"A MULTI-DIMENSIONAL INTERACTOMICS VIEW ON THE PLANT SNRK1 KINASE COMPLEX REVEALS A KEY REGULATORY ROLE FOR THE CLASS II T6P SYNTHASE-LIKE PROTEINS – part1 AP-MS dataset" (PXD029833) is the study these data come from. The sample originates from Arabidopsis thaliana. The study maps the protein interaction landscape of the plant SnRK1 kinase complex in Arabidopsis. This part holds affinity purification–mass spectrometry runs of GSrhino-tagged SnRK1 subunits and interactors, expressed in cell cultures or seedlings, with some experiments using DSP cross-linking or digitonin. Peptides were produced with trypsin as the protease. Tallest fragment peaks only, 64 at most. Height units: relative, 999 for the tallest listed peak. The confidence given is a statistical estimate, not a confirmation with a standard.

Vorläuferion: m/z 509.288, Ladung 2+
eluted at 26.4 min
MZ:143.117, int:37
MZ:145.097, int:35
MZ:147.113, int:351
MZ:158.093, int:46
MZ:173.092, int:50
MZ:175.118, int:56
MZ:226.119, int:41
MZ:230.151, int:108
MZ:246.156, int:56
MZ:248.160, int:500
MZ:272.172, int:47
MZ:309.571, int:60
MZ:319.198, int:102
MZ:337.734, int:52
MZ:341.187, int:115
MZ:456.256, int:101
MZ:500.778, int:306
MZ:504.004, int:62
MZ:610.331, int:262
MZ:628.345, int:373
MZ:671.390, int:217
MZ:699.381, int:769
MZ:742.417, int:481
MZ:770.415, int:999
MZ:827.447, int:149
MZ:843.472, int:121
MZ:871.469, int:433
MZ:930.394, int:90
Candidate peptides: {"RVEAATAATK": 0.99}
Share of listed intensity explained: 85%
Backbone bonds with an ion: 5 of 9
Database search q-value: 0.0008
Measured neutral mass: 1016.561 Da
Labelled peaks: 145.097 int AT-CO | 147.113 y1 | 173.092 int AT | 230.151 y2-H2O | 248.160 y2 | 319.198 y3 | 341.187 b7-H2O++ | 456.256 b4 | 500.778 parent-NH3++ | 610.331 b6-H2O | 628.345 b6 | 699.381 b7 | 742.417 a8 | 770.415 b8 | 843.472 a9 | 871.469 b9